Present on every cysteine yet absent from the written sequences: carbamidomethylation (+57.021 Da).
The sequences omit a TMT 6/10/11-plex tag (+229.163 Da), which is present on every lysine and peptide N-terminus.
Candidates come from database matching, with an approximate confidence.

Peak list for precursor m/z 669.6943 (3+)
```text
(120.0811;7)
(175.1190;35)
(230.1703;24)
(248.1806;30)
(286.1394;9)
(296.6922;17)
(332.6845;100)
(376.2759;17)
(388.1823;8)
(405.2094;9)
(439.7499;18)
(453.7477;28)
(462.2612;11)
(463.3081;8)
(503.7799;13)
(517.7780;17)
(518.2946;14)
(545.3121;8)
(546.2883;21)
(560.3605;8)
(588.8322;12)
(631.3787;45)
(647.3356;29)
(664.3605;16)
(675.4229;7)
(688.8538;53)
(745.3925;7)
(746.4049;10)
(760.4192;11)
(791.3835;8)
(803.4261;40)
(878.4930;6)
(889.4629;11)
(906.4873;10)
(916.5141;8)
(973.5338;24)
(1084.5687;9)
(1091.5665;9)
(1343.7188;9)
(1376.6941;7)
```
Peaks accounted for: {"175.1190": "y1 +R", "405.2094": "y3 +TE", "518.2946": "y4 +L", "631.3787": "y5 +L", "746.4049": "y6 +D", "803.4261": "y7 +G", "916.5141": "y8 +L", "973.5338": "y9 +G", "1343.7188": "y12 +LEQ", "664.3605": "b3 +RYD", "332.6845": "b3^2+", "906.4873": "b5 +LE", "453.7477": "b5^2+", "517.7780": "b6^2+ +Q", "1091.5665": "b7 +G", "546.2883": "b7^2+", "1376.6941": "b10 +LGD", "688.8538": "b10^2+", "745.3925": "b11^2+ +L", "388.1823": "y3-NH3", "1084.5687": "y10-NH3", "647.3356": "b3-NH3", "760.4192": "b4-NH3", "889.4629": "b5-NH3", "878.4930": "a5", "286.1394": "int. LGD", "230.1703": "whole tag"}
Proposed sequence: RYDLEQGLGDLLTER [secure, 99%]
Theoretical neutral mass: 2006.0636 Da
Error: -1.2 ppm
Intensity explained: 78%
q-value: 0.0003
Protein: E3 ubiquitin-protein ligase BRE1A (RNF20, Q5VTR2)
Residues: 110-124
Neutral mass: 2006.061 Da
Residues whose order the peaks leave open: R1-D3, L4-E5, T13-E14

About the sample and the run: Organism: Homo sapiens. Sample conditions: material: lung tissue; clinical group: never-smoker lung adenocarcinoma without EGFR or ALK alteration; extract: tryptic peptides, high-pH reversed-phase fraction, global proteome; fraction: 8. For digestion, trypsin was used. Recorded with HCD fragmentation (instrument: Q Exactive).